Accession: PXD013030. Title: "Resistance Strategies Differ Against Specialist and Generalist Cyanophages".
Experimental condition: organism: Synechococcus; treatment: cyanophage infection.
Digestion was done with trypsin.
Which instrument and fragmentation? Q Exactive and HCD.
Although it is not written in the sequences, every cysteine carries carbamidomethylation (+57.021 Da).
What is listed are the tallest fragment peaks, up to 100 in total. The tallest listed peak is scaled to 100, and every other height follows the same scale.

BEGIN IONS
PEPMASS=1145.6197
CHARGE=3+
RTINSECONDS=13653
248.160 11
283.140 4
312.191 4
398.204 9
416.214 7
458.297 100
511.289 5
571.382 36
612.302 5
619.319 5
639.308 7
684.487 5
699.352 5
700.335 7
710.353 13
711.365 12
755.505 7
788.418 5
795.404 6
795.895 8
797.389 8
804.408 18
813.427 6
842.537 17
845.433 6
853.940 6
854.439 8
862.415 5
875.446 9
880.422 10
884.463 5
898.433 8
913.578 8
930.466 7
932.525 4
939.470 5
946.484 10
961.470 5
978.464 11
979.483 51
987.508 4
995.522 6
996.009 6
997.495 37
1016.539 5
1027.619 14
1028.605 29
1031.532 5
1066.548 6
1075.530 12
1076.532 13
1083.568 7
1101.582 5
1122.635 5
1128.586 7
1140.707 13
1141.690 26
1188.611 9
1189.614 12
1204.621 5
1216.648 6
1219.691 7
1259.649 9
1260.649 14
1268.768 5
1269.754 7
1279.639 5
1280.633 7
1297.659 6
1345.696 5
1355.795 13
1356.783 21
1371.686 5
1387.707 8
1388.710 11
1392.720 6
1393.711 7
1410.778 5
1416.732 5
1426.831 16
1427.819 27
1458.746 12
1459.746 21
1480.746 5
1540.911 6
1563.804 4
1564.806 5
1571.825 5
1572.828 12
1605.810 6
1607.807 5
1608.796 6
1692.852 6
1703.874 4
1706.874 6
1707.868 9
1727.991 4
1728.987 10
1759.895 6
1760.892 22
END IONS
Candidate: SVDSHLASTVPNALSGAVSTIASQLN(+0.98)ASAILPLTK
Reliability: medium, 75%
Next best: SVDSHLASTVPNALSGAVSTIASQ(+0.98)LNASAILPLTK, very low, 20%
Positional isomers that this scan does not fully resolve.
Observed mass: 3433.837 Da
Labelled peaks (best match): 248.16 y2 +TK, 458.30 y4 +PL, 571.38 y5 +L, 755.51 y7 +AI, 842.54 y8 +S, 913.58 y9 +A, 1028.61 y10 +N(+0.98), 1141.69 y11 +L, 1269.75 y12 +Q, 1356.78 y13 +S, 1427.82 y14 +A, 1540.91 y15 +I, 1728.99 y17 +ST, 1219.69 y25²⁺, 639.31 b6, 710.35 b7 +A, 797.39 b8 +S, 898.43 b9 +T, 997.50 b10 +V, 1279.64 b13 +PNA, 1392.72 b14 +L, 1607.81 b17 +SGA, 804.41 b17²⁺, 1706.87 b18 +V, 853.94 b18²⁺, 1083.57 b23²⁺, 1410.78 y14-NH3, 880.42 b9-H2O, 979.48 b10-H2O, 1076.53 b11-H2O, 795.40 b17-H2O²⁺, 795.90 b17-NH3²⁺, 845.43 b18-NH3²⁺, 939.47 b20-NH3²⁺, 995.52 b21-H2O²⁺, 996.01 b21-NH3²⁺, 1031.53 b22-NH3²⁺, 1480.75 b31-NH3²⁺, 283.14 internal-PNA, 312.19 internal-PLT, 854.44 b18²⁺+i, 1280.63 b13+i, 1707.87 b18+i